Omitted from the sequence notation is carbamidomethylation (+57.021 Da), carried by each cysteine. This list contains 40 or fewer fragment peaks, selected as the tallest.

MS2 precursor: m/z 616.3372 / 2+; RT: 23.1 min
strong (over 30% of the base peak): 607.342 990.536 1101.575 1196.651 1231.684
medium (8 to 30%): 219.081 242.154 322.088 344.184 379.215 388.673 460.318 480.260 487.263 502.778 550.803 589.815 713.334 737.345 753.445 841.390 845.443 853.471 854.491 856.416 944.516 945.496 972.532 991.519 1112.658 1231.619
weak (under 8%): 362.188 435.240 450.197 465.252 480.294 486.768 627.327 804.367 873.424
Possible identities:
* LQHTYETVLK | 0.99
Monoisotopic mass: 1230.6608 Da | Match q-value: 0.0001 | Neutral mass: 1230.660 Da
Explained peaks: 460.318 [y4], 853.471 [y7], 990.536 [y8], 242.154 [b2], 379.215 [b3], 480.260 [b4], 873.424 [b7], 972.532 [y8-18], 486.768 [y8-18^2+], 487.263 [y8-17^2+], 1101.575 [y9-17], 550.803 [y9-18^2+], 362.188 [b3-17], 607.342 [prec-18^2+], 1231.684 [prec]

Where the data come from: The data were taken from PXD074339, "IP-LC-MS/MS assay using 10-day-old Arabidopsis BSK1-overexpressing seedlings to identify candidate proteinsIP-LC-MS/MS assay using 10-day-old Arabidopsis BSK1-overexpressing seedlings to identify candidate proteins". The sample under study is from Arabidopsis thaliana. The sample: material: seedlings; time: 10 days; extract: anti-GFP immunoprecipitation. Protease for the digest: trypsin. Fragment spectra were generated by CID and measured on timsTOF Pro.